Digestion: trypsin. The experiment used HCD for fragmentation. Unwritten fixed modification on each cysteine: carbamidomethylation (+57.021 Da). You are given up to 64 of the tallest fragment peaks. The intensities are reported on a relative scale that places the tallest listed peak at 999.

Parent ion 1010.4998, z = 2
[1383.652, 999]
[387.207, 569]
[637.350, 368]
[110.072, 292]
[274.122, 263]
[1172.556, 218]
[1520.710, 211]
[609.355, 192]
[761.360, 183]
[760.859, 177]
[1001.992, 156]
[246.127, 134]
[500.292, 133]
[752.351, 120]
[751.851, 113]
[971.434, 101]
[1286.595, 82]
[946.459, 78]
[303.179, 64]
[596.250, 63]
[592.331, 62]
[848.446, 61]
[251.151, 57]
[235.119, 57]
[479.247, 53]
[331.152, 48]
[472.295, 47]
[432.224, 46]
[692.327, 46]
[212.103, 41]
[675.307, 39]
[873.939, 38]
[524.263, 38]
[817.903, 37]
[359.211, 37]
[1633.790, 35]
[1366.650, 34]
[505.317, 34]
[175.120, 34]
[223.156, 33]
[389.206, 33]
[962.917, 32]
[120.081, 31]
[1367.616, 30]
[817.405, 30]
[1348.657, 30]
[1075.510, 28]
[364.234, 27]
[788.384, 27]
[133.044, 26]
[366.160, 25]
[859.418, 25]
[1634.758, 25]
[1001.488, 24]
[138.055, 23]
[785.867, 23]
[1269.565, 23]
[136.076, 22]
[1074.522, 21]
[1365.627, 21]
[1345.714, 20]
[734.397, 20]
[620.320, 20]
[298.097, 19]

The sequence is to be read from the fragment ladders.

The precursor's neutral mass is 2018.985 Da, given m/z 1010.4998 and charge 2+.

Reading from the C-terminal end, the y series starts at water plus a proton (19.018):
y1 175.120: +156.102 = R
y? 303.179: +128.059 = a mass that would fit Q, or A + G
y? 432.224: +129.045 = E
y? 675.307: +243.083 = a mass that would fit D + Q, or E + N, or G + W
y? 788.384: +113.077 = L/I
y? 859.418: +71.034 = A
y? 946.459: +87.041 = S
y? 1075.510: +129.051 = E
y? 1172.556: +97.046 = P
y? 1286.595: +114.039 = N
y? 1383.652: +97.057 = P
y? 1520.710: +137.058 = H
y? 1633.790: +113.080 = L/I
Spacing between the final y ion and MH+: 386.20 = an unresolved gap

Series: b; read from: N-terminus; start: a proton (1.007):
b2 274.122: +273.115 = a mass that would fit C(+57.02) + L/I, or S + W
b3 387.207: +113.085 = L/I
b4 500.292: +113.085 = L/I
b5 637.350: +137.058 = H
b6 734.397: +97.047 = P
b7 848.446: +114.049 = N
b9 1074.522: +226.076 = a mass that would fit E + P

What the steps support is (273.115 Da)LLHPNPESAL(243.083 Da)E(128.059 Da)R; they leave the rest open. L = Leu or Ile.

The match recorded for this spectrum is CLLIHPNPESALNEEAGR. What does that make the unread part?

273.115: C[+57.0215]L, 273.115 by calculation
243.083: NE, 243.086 by calculation
128.059: AG, 128.059 by calculation
Calculated mass 2018.984 Da; observed 2018.985 Da.

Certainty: firm
Assignments:
y1: 175.120
y3: 303.179
y4: 432.224
y6: 675.307
y7: 788.384
y8: 859.418
y9: 946.459
y10: 1075.510
y11: 1172.556
y12: 1286.595
y13: 1383.652
y13²⁺: 692.327
y14: 1520.710
y14²⁺: 760.859
y15: 1633.790
y15²⁺: 817.405
y16²⁺: 873.939
b2: 274.122
b3: 387.207
b4: 500.292
b5: 637.350
b6: 734.397
b7: 848.446
b9: 1074.522
b12: 1345.714
y12-NH3: 1269.565
y13-H2O: 1365.627
y13-NH3: 1366.650
y14-H2O²⁺: 751.851
y14-NH3²⁺: 752.351
a1: 133.044
a2: 246.127
a3: 359.211
a4: 472.295
a5: 609.355
precursor-H2O²⁺: 1001.488
precursor-NH3²⁺: 1001.992
internal PN: 212.103
internal IH-CO: 223.156
internal HP: 235.119
internal IH: 251.151
internal LIH: 364.234
Imm-H: 110.072
y14²⁺ 13C: 761.360
y15²⁺ 13C: 817.903